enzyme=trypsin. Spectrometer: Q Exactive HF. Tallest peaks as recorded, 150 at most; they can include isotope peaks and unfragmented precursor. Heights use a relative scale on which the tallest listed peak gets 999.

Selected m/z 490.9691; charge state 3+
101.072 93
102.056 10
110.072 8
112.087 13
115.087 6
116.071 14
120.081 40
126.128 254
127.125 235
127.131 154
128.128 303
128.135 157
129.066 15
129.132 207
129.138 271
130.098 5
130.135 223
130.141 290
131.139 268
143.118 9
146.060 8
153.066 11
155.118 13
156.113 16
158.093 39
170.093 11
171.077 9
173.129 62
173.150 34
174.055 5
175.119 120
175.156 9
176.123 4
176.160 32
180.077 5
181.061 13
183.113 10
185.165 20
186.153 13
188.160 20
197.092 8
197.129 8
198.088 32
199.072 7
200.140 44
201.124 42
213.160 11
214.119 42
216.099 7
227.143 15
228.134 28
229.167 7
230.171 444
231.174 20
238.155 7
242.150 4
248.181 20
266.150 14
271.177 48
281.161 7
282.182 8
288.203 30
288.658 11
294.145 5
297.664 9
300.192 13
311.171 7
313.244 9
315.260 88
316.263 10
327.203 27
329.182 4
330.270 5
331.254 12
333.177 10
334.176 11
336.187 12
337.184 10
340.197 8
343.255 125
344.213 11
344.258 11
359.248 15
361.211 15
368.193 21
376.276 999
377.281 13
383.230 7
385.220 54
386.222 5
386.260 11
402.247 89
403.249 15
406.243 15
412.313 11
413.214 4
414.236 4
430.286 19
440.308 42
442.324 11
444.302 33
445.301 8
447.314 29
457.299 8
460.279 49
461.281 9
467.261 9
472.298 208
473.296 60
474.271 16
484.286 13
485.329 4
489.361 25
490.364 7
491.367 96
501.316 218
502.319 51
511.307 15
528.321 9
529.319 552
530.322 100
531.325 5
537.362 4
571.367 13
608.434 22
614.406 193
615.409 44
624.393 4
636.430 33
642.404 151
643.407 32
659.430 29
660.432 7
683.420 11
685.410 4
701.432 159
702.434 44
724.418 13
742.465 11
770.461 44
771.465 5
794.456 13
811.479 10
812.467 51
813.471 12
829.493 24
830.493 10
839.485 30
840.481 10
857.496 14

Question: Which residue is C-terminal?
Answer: Arginine (R)

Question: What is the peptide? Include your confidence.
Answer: [TMT6plex]-IEGLQSLVNLR [99%]

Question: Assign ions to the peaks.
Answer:
- y1, 175.119
- y2, 288.203
- y3, 402.247
- y4, 501.316
- y5, 614.406
- y6, 701.432
- y7, 829.493
- b1, 343.255
- b2, 472.298
- b3, 529.319
- b4, 642.404
- b5, 770.461
- b6, 857.496
- y1-NH3, 158.093
- y2-NH3, 271.177
- y3-NH3, 385.220
- y4-NH3, 484.286
- y6-H2O, 683.420
- y7-H2O, 811.479
- y7-NH3, 812.467
- y7-H2O++, 406.243
- b3-H2O, 511.307
- b4-H2O, 624.393
- b6-H2O, 839.485
- a1, 315.260
- a2, 444.302
- a5, 742.465
- SL-CO internal, 173.129
- SL-H2O internal, 183.113
- LV-CO internal, 185.165
- QS-H2O internal, 198.088
- NL-CO internal, 200.140
- SL internal, 201.124
- LV internal, 213.160
- VN internal, 214.119
- QS internal, 216.099
- NL internal, 228.134
- LQ internal, 242.150
- SLV-H2O internal, 282.182
- SLV internal, 300.192
- LQS-H2O internal, 311.171
- LVN internal, 327.203
- LQS internal, 329.182
- SLVN internal, 414.236
- immonium Q, 101.072
- immonium E, 102.056
- immonium R-NH3, 112.087
- intact tag, 230.171
- reporter ion, 126.128
- reporter ion, 127.125
- reporter ion, 127.131
- reporter ion, 128.128
- reporter ion, 128.135
- reporter ion, 129.132
- reporter ion, 129.138
- reporter ion, 130.135
- reporter ion, 130.141
- reporter ion, 131.139
- y1 13C, 176.123
- intact tag 13C, 231.174
- a1 13C, 316.263
- b1 13C, 344.258
- y3-NH3 13C, 386.222
- y3 13C, 403.249
- a2 13C, 445.301
- y4 13C, 502.319
- b3 13C, 530.322
- b3 13C2, 531.325
- y5 13C, 615.409
- b4 13C, 643.407
- y6 13C, 702.434
- b5 13C, 771.465
- y7-NH3 13C, 813.471
- y7 13C, 830.493
- b6-H2O 13C, 840.481

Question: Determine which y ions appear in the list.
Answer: y1, y2, y3, y4, y5, y6 and y7.